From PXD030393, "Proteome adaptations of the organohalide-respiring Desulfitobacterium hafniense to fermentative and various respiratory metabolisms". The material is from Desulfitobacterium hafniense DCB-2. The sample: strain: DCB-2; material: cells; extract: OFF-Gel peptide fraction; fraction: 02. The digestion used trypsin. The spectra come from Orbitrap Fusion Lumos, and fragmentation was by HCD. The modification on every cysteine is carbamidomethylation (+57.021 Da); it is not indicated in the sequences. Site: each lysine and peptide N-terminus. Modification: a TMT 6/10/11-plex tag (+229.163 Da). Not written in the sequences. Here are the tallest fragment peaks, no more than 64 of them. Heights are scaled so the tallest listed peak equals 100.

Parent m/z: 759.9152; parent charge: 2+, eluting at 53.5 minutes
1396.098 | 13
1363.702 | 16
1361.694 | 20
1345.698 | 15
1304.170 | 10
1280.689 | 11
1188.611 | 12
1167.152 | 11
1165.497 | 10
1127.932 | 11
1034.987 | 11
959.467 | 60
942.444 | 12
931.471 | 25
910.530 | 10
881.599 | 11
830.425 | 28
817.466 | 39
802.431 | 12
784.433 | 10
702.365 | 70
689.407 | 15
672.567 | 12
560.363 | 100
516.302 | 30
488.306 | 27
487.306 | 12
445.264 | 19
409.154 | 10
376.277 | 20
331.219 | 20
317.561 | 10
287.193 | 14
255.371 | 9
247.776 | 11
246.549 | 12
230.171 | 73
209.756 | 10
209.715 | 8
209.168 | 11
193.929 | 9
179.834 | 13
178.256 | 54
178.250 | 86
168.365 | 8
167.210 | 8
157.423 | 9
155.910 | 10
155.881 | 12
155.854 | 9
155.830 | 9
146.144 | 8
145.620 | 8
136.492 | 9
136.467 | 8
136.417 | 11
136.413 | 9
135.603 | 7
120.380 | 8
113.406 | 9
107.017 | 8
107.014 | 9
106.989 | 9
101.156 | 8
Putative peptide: TNAADGAEPSK [very high, 99%]
Modifications: only the fixed ones
Chemical formula: C58[13C]8H109N15[15N]2O23
Bond coverage: 7 of 10
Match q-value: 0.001
From protein: Prokaryotic membrane lipoprotein lipid attachment site profile (Dhaf_3206, B8G1H3)
Species: Desulfitobacterium hafniense
Measured neutral mass: 1517.816 Da
Order not shown by the fragments: A4-D5, G6-A7, P9-S10
Interpreted peaks:
1396.098 | 13 = ?
1363.702 | 16 = ?
1361.694 | 20 = ?
1345.698 | 15 = ?
1304.170 | 10 = ?
1280.689 | 11 = ?
1188.611 | 12 = y10
1167.152 | 11 = ?
1165.497 | 10 = ?
1127.932 | 11 = ?
1034.987 | 11 = ?
959.467 | 60 = b8
942.444 | 12 = b8-NH3
931.471 | 25 = a8
910.530 | 10 = ?
881.599 | 11 = ?
830.425 | 28 = b7
817.466 | 39 = y6
802.431 | 12 = a7
784.433 | 10 = ?
702.365 | 70 = b5
689.407 | 15 = y4
672.567 | 12 = ?
560.363 | 100 = y3
516.302 | 30 = b3
488.306 | 27 = a3
487.306 | 12 = ?
445.264 | 19 = b2
409.154 | 10 = ?
376.277 | 20 = y1
331.219 | 20 = b1
317.561 | 10 = ?
287.193 | 14 = ?
255.371 | 9 = ?
247.776 | 11 = ?
246.549 | 12 = ?
230.171 | 73 = intact tag
209.756 | 10 = ?
209.715 | 8 = ?
209.168 | 11 = ?
193.929 | 9 = ?
179.834 | 13 = ?
178.256 | 54 = ?
178.250 | 86 = ?
168.365 | 8 = ?
167.210 | 8 = ?
157.423 | 9 = ?
155.910 | 10 = ?
155.881 | 12 = ?
155.854 | 9 = ?
155.830 | 9 = ?
146.144 | 8 = ?
145.620 | 8 = ?
136.492 | 9 = ?
136.467 | 8 = ?
136.417 | 11 = ?
136.413 | 9 = ?
135.603 | 7 = ?
120.380 | 8 = ?
113.406 | 9 = ?
107.017 | 8 = ?
107.014 | 9 = ?
106.989 | 9 = ?
101.156 | 8 = ?